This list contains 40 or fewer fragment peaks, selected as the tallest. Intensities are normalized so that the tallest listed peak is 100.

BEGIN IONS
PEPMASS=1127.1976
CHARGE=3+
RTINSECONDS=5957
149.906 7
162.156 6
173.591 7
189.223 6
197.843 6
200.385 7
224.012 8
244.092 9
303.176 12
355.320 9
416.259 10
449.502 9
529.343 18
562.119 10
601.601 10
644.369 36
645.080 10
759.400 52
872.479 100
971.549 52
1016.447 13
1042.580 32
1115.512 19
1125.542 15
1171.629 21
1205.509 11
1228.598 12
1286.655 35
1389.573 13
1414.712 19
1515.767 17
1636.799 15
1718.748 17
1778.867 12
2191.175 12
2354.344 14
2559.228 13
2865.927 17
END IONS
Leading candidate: GFEMETIHAVLNEMDFTQDEAVLDDLLQR
Est. probability: 99%
Alternatives: none found
Modifications: none; Molecular formula: C146H227N37O51S2; Calculated monoisotopic mass: 3378.5748 Da; Explained intensity: 66%; Cleavages seen: 15 of 28; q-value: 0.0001; From protein: Regulatory protein RecX (recX, P66002); Location: 191-219; Species: Staphylococcus aureus; Neutral mass: 3378.571 Da; Residues the ladder does not order: G1-A9, N12-F16, Q28-R29
Fragment annotation: {"303.176": "y2", "416.259": "y3", "529.343": "y4", "644.369": "y5", "759.400": "y6", "872.479": "y7", "971.549": "y8", "1042.580": "y9", "1171.629": "y10", "1286.655": "y11", "1414.712": "y12", "1515.767": "y13", "1016.447": "b9", "1115.512": "b10", "1228.598": "b11", "244.092": "internal-NE"}

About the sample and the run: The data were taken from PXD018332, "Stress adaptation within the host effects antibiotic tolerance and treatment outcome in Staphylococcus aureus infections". The sample originates from Staphylococcus aureus. Conditions of this sample: extract: insoluble protein fraction, trypsin digest. enzyme=trypsin. Instrument for these spectra: Q Exactive.